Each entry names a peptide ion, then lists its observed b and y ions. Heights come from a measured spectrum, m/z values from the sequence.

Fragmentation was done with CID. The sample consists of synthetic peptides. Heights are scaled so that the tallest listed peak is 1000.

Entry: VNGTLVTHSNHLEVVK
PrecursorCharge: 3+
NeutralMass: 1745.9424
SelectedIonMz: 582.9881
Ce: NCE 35
mz: [767.423, 824.444, 631.846, 688.388, 738.912, 800.926, 512.265, 214.119, 463.259, 531.788, 701.857, 751.392, 925.510, 345.250, 724.435]
height: [1000, 390, 280, 240, 170, 50, 40, 30, 20, 20, 20, 20, 20, 10, 10]
annotation: ["y14^2+", "y15^2+", "y11^2+", "y12^2+", "y13^2+", "b15^2+", "b10^2+", "b2", "y8^2+", "y9^2+", "b13^2+", "b14^2+", "y8", "y3", "y6"]

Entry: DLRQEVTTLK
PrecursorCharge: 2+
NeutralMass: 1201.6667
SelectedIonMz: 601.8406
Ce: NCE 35
mz: [544.327, 1056.568, 943.484, 642.321, 741.389, 462.292, 561.361, 842.437, 260.197, 361.245, 818.462, 385.219, 487.785, 513.278]
height: [1000, 100, 70, 50, 50, 40, 40, 40, 30, 20, 20, 10, 10, 10]
annotation: ["y9^2+", "b9", "b8", "b5", "b6", "y4", "y5", "b7", "y2", "y3", "y7", "b3", "y8^2+", "b4"]

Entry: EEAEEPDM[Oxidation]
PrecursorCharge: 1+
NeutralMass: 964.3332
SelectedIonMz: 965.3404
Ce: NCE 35
mz: [378.133, 707.255, 507.176, 588.215, 800.294, 636.218, 281.080, 330.130, 685.268]
height: [1000, 120, 110, 90, 80, 60, 30, 10, 10]
annotation: ["y3", "y6", "y4", "b5", "b7", "y5", "y2", "b3", "b6"]

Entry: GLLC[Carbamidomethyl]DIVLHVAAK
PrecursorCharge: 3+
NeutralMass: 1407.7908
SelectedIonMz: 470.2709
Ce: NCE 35
mz: [619.850, 563.308, 483.293, 171.113, 284.197, 369.237, 425.779, 444.228]
height: [1000, 300, 60, 40, 30, 20, 20, 10]
annotation: ["y11^2+", "y10^2+", "y9^2+", "b2", "b3", "y7^2+", "y8^2+", "b4"]

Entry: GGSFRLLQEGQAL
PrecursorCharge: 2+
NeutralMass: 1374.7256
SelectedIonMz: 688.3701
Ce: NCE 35
mz: [622.823, 587.304, 731.420, 859.478, 587.833, 645.320, 988.521, 517.262, 1173.601, 505.252, 618.336, 871.488, 1045.542, 1174.658, 388.219, 631.349, 494.764, 523.275, 659.859, 758.404, 331.198, 514.298]
height: [1000, 290, 200, 200, 160, 140, 140, 80, 60, 50, 40, 40, 40, 40, 30, 30, 20, 20, 20, 20, 10, 10]
annotation: ["b12^2+", "b11^2+", "b7", "b8", "y10^2+", "y6", "b9", "y5", "b11", "b5", "b6", "y8", "b10", "y10", "y4", "y11^2+", "b9^2+", "b10^2+", "y12^2+", "y7", "y3", "y9^2+"]

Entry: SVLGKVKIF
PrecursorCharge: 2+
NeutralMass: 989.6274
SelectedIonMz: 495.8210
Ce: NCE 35
mz: [402.771, 413.281, 804.534, 691.450, 187.108, 712.472, 825.556, 279.170, 407.265, 584.377, 166.086, 300.192, 485.308, 346.229, 452.305, 506.334, 634.429, 357.213, 243.158, 317.718]
height: [1000, 450, 410, 330, 200, 190, 140, 130, 110, 110, 80, 70, 60, 50, 50, 50, 50, 30, 10, 10]
annotation: ["y7^2+", "b8^2+", "y7", "y6", "b2", "b7", "b8", "y2", "y3", "b6", "y1", "b3", "b5", "y6^2+", "y8^2+", "y4", "y5", "b4", "b5^2+", "y5^2+"]

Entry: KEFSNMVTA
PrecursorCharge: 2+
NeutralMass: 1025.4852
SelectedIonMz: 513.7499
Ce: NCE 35
mz: [836.397, 469.226, 191.103, 737.329, 418.702, 405.213, 937.445, 290.171, 421.212, 492.245, 606.288, 898.398, 622.286, 769.355]
height: [1000, 990, 340, 140, 130, 70, 70, 40, 40, 40, 40, 40, 30, 30]
annotation: ["b7", "b8^2+", "y2", "b6", "b7^2+", "b3", "b8", "y3", "y4", "b4", "b5", "y8", "y6", "y7"]

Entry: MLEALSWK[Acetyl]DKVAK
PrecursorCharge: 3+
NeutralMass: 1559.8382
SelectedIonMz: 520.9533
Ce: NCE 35
mz: [658.864, 715.406, 594.343, 245.132, 502.282, 558.773, 374.174, 445.313, 501.260, 458.766]
height: [1000, 410, 120, 90, 60, 50, 20, 20, 20, 10]
annotation: ["y11^2+", "y12^2+", "y10^2+", "b2", "y8^2+", "b9^2+", "b3", "y4", "b8^2+", "y7^2+"]

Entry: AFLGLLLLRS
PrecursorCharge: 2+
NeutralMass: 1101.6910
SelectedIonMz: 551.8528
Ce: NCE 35
mz: [499.331, 442.800, 375.235, 488.319, 502.302, 601.403, 615.386, 841.555, 884.593, 262.151, 728.471, 771.509, 219.113, 332.197, 516.334]
height: [1000, 90, 60, 60, 50, 50, 50, 50, 50, 40, 40, 40, 20, 20, 20]
annotation: ["b9^2+", "y8^2+", "y3", "y4", "b5", "y5", "b6", "b8", "y8", "y2", "b7", "y7", "b2", "b3", "y9^2+"]

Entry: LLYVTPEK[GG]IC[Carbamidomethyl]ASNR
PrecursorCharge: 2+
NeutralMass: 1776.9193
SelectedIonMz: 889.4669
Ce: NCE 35
mz: [1188.579, 1289.627, 594.793, 776.383, 645.317, 607.262, 832.925, 590.355, 720.346, 694.851, 390.239, 1171.672, 1388.695, 376.194, 962.484, 447.231, 489.307, 1058.588, 1091.526, 546.267, 816.450, 1331.703, 1402.740, 586.340, 1551.758, 1603.815]
height: [1000, 410, 290, 260, 180, 160, 140, 110, 110, 100, 90, 80, 60, 50, 50, 40, 40, 30, 30, 20, 20, 20, 20, 10, 10, 10]
annotation: ["y9", "y10", "y9^2+", "y12^2+", "y10^2+", "y5", "y13^2+", "b5", "y6", "y11^2+", "b3", "b9", "y11", "y3", "y7", "y4", "b4", "b8", "y8", "y8^2+", "b7", "b10", "b11", "b9^2+", "y12", "b13"]

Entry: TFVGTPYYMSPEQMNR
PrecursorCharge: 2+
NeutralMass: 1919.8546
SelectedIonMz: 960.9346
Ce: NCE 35
mz: [1415.608, 861.388, 774.356, 836.877, 992.429, 708.308, 1155.492, 787.342, 1573.677, 506.261, 758.832, 1060.481, 1147.513, 929.440, 1318.555, 1516.656, 420.202, 548.261, 348.192, 766.377, 1373.608, 1501.667, 1632.707, 1672.746, 1746.750]
height: [1000, 500, 360, 320, 250, 220, 220, 130, 100, 80, 70, 70, 60, 50, 40, 40, 30, 30, 20, 20, 20, 10, 10, 10, 10]
annotation: ["y11", "y7", "y6", "y14^2+", "y8", "y11^2+", "y9", "y13^2+", "y13", "b5", "y12^2+", "b9", "b10", "b8", "y10", "y12", "y3", "y4", "b3", "b7", "b12", "b13", "b14", "y14", "b15"]

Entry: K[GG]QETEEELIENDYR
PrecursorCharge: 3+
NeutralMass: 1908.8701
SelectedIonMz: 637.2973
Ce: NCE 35
mz: [696.295, 551.257, 607.799, 567.252, 809.379, 672.320, 1101.506, 405.193, 461.735, 338.182, 494.715, 786.855, 868.386, 453.209, 729.341, 988.422, 859.379, 601.294, 730.337, 922.463, 430.193, 526.256, 590.778, 1214.590, 371.204, 500.246, 705.823, 348.651, 655.299, 770.344]
height: [1000, 980, 900, 450, 400, 310, 210, 160, 150, 140, 140, 120, 120, 110, 110, 110, 100, 40, 40, 40, 30, 30, 30, 30, 20, 20, 20, 10, 10, 10]
annotation: ["y5", "b8^2+", "b9^2+", "y4", "y6", "b10^2+", "b8", "y6^2+", "y7^2+", "y2", "b7^2+", "b12^2+", "b13^2+", "y3", "b11^2+", "b7", "b6", "b4", "b5", "y7", "b6^2+", "y8^2+", "y9^2+", "b9", "b2", "b3", "y11^2+", "y5^2+", "y10^2+", "y12^2+"]

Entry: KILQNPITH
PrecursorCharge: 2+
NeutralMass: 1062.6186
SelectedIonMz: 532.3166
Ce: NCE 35
mz: [908.556, 822.447, 807.509, 467.261, 935.531, 257.124, 581.304, 156.077, 709.363, 597.372, 355.270, 468.269, 242.186, 483.329, 454.782, 370.208, 411.727, 694.425, 404.258]
height: [1000, 878, 720, 573, 561, 500, 415, 256, 232, 146, 134, 134, 110, 98, 85, 37, 24, 24, 12]
annotation: ["b8", "y7", "b7", "y4", "y8", "y2", "y5", "y1", "y6", "b5", "b3", "y8^2+", "b2", "b4", "b8^2+", "y3", "y7^2+", "b6", "b7^2+"]